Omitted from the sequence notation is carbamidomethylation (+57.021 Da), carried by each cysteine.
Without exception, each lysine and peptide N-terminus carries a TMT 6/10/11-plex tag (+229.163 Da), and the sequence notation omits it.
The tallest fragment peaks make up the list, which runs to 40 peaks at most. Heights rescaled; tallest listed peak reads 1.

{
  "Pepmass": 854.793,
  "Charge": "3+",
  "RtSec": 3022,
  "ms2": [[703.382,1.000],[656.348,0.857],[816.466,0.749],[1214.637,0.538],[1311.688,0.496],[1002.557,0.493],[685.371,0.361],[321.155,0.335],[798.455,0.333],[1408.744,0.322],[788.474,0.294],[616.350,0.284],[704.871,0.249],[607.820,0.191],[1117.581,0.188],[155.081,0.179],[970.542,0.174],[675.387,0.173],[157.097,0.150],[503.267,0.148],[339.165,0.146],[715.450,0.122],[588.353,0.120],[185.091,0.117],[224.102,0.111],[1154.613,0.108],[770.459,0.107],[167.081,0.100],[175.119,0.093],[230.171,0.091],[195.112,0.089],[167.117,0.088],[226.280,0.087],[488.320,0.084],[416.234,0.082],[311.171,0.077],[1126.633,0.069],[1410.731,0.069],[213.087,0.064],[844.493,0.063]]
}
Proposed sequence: GESLSLPGPSPPPDGTEQVIISR
Chance of being right: 99%
Lower-ranked matches: none close
Mods: only the fixed ones | Calculated mass: 2561.3540 Da | Explained intensity: 92% | Protein match: Protein Niban 1 (NIBAN1, Q9BZQ8) | Residues: 637-659 | Organism: Homo sapiens | Measured neutral mass: 2561.357 Da | Order not fixed by the main ion series: G1-E2, P7-G8, P9-S10, G15-T16, Q18-V19, I20-S22
Peak assignments: [(175.119, "y(1)"), (488.320, "y(4)"), (715.450, "y(6)"), (844.493, "y(7)"), (1002.557, "y(9)"), (1117.581, "y(10)"), (1214.637, "y(11)"), (607.820, "y(11)++"), (1311.688, "y(12)"), (656.348, "y(12)++"), (1408.744, "y(13)"), (704.871, "y(13)++"), (416.234, "b(2)"), (503.267, "b(3)"), (616.350, "b(4)"), (703.382, "b(5)"), (816.466, "b(6)"), (970.542, "b(8)"), (1154.613, "b(10)"), (685.371, "b(5)-H2O"), (798.455, "b(6)-H2O"), (588.353, "a(4)"), (675.387, "a(5)"), (788.474, "a(6)"), (1126.633, "a(10)"), (155.081, "int PG"), (157.097, "int PS-CO"), (167.081, "int PS-H2O"), (167.117, "int PP-CO"), (185.091, "int PS"), (195.112, "int PP"), (213.087, "int PD"), (339.165, "int PGPS"), (230.171, "whole tag")]

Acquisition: The sample analysed here came from Homo sapiens. The enzyme used for digestion was trypsin. Note that the data were acquired on Orbitrap Fusion with HCD fragmentation.